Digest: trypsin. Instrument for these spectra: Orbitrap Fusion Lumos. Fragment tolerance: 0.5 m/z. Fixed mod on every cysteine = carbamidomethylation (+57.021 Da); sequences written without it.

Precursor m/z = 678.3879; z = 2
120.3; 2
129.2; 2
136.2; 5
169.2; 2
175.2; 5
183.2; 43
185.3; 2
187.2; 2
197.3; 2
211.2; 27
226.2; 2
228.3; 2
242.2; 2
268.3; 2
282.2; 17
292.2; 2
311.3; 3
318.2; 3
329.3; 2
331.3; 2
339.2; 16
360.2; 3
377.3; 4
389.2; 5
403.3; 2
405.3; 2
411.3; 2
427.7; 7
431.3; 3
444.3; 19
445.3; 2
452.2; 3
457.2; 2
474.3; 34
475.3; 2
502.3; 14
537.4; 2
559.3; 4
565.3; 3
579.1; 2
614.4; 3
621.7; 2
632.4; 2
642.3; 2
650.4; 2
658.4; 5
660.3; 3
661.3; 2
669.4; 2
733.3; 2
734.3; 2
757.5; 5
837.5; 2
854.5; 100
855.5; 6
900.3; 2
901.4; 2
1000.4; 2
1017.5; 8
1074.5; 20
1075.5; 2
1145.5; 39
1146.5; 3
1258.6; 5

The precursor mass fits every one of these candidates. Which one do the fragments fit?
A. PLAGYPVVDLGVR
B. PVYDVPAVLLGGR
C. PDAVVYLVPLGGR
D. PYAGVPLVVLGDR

Which one? A, PLAGYPVVDLGVR. Matched b and y fragment ions: 18 for A, 6 for B, 2 for C and 6 for D.

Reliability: 99%
Peaks accounted for: 136.2: imm(Y) | 175.2: y1 | 183.2: a2 | 211.2: b2 | 282.2: b3 | 311.3: a4 | 331.3: y3 | 339.2: b4 | 427.7: y8++ | 444.3: y4 | 445.3: y4 M+1 | 474.3: a5 | 502.3: b5 | 559.3: y5 | 658.4: y6 | 757.5: y7 | 854.5: y8 | 855.5: y8 M+1 | 1017.5: y9 | 1074.5: y10 | 1075.5: y10 M+1 | 1145.5: y11 | 1146.5: y11 M+1 | 1258.6: y12